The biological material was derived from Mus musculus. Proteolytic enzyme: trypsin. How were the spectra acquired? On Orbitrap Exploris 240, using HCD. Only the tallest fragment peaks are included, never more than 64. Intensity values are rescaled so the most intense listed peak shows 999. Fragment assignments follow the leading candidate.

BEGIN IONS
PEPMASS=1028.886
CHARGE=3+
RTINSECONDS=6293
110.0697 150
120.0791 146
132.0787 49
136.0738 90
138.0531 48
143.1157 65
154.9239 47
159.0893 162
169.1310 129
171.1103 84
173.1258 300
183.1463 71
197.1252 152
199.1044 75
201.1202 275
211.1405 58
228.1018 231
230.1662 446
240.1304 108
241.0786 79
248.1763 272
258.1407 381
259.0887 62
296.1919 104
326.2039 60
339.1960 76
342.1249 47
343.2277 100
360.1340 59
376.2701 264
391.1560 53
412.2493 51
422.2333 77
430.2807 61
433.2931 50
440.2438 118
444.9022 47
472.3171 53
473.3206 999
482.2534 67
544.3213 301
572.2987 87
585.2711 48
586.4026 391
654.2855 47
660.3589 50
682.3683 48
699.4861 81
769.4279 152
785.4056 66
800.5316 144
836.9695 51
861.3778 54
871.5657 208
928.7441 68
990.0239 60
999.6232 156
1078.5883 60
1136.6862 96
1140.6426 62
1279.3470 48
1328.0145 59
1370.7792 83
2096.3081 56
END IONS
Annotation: y1 +K(+229.16) at 376.2701, y2 +P at 473.3206, y3 +L at 586.4026, y4 +I at 699.4861, y5 +T at 800.5316, y6 +A at 871.5657, y7 +Q at 999.6232, y8 +H at 1136.6862, y10 +SF at 1370.7792, b2 +SL at 201.1202, b3 +G at 258.1407, b3-H2O at 240.1304, b5-H2O at 440.2438, b7-H2O at 682.3683, a2 at 173.1258, LG-CO internal at 143.1157, PV-CO internal at 169.1310, LG internal at 171.1103, LP-CO internal at 183.1463, PV internal at 197.1252, TP internal at 199.1044, LP internal at 211.1405, EE-H2O internal at 241.0786, EE internal at 259.0887, PVV internal at 296.1919, EET-H2O internal at 342.1249, EET internal at 360.1340, FEN internal at 391.1560, PVVFE internal at 572.2987, imm. H at 110.0697, imm. F at 120.0791, whole tag at 230.1662
Plausible peptides:
- SLGLSLEETPVVFENVSFHQATILPK(+229.16)	fairly confident, 90%
Modifications: a TMT 6/10/11-plex tag on K26; Calculated mass: 3083.6746 Da; Matched intensity: 67%; Source protein: Fatty acid synthase (Fasn, P19096); Protein positions: 902-927; Organism: Mus musculus; Observed mass: 3083.636 Da; Order not shown by the fragments: S1-L2, L4-V16, S17-F18